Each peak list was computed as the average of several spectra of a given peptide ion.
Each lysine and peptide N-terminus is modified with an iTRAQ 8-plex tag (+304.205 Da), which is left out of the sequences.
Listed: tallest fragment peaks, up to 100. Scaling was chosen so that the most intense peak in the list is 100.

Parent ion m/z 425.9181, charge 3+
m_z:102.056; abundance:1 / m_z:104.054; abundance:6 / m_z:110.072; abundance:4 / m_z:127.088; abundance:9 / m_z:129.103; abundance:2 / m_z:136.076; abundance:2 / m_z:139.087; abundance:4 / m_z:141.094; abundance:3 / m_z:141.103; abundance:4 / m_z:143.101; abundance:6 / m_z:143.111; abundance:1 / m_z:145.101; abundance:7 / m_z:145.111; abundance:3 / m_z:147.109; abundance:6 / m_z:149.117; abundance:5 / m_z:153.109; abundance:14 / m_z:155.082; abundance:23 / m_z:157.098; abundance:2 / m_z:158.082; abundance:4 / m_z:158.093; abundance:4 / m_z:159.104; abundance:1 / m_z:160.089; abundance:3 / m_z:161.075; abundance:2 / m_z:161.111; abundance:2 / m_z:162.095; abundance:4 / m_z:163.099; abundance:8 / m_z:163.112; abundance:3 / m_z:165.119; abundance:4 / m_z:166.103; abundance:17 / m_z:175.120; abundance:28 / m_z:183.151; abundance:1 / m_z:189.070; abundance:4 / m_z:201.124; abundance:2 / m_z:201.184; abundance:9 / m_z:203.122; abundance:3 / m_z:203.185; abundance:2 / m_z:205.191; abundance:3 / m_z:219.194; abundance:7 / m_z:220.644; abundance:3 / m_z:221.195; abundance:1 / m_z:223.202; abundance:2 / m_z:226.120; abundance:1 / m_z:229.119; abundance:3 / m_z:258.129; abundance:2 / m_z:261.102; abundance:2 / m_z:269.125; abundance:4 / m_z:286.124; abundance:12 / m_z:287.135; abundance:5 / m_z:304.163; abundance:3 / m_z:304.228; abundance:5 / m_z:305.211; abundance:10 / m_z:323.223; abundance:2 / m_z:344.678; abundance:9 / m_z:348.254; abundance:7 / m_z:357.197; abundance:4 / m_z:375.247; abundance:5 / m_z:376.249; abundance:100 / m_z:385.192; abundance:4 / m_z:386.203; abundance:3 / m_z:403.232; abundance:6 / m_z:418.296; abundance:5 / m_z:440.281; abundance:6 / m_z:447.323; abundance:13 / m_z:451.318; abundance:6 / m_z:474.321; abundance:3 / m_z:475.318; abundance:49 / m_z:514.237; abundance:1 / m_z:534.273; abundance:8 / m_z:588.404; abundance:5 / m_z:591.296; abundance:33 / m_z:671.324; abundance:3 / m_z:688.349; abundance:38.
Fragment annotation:
y1+ +R: 175.120
y2+ +E: 304.163
y3+ +V: 403.232
y4+ +M: 534.273
y5+ +G: 591.296
y6+ +P: 688.349
y6++: 344.678
b1+ +A: 376.249
b2+ +V: 475.318
b3+ +L: 588.404
y1-NH3+: 158.093
y2-NH3+: 287.135
y3-NH3+: 386.203
y6-NH3+: 671.324
a1+: 348.254
a2+: 447.323
int PG-CO: 127.088
int PG: 155.082
int GM-CO: 161.075
int GM: 189.070
int VE-CO: 201.124
int VE: 229.119
int PGM: 286.124
int PGMV: 385.192
int PGMVE: 514.237
immonium E: 102.056
immonium M: 104.054
intact tag: 305.211
Possible sequences: {"AVLPGMVER": "secure, 99%"}
Mods: only the fixed ones
Molecular formula: C49[13C]7H98N15[15N]O15S
Monoisotopic mass: 1274.7323 Da
Bonds covered: 8 of 8
Taxon: Escherichia coli

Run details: Sample: Escherichia coli. MS/MS fragmentation: HCD.